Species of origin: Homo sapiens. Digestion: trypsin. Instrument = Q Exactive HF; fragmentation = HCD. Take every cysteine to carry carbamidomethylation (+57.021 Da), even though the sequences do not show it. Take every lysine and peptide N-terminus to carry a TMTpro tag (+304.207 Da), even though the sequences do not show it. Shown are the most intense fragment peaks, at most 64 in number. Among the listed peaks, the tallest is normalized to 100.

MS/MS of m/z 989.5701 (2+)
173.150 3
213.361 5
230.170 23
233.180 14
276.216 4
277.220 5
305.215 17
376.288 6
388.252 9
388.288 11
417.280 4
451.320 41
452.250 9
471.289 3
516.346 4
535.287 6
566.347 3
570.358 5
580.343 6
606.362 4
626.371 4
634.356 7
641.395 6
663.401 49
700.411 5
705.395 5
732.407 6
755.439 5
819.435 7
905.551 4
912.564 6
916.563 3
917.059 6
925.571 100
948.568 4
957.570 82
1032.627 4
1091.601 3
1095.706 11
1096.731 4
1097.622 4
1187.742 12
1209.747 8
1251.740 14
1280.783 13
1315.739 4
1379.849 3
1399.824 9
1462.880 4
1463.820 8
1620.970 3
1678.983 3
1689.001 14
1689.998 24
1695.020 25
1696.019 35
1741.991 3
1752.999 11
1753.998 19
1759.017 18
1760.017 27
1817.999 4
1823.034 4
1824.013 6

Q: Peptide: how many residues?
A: Its length is 9 residues.

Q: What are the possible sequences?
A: M[+15.9949]M[+15.9949]VANKPDK [99%]

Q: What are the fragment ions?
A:
- precursor-CH4SO^2+, 957.570
- y3, 663.401
- y1, 451.320
- intact tag, 305.215
- b6-CH4SO, 1251.740
- y6, 1280.783
- y4, 1095.706
- b1, 452.250
- y5, 1209.747
- b8-CH4SO, 1463.820
- b3-CH4SO, 634.356
- b5-CH4SO, 819.435
- b2-CH4SO, 535.287
- y8-NH3^2+, 755.439
- b4-CH4SO, 705.395
- y8-CH4SO, 1462.880
- b6, 1315.739
- y7, 1379.849
- y2, 566.347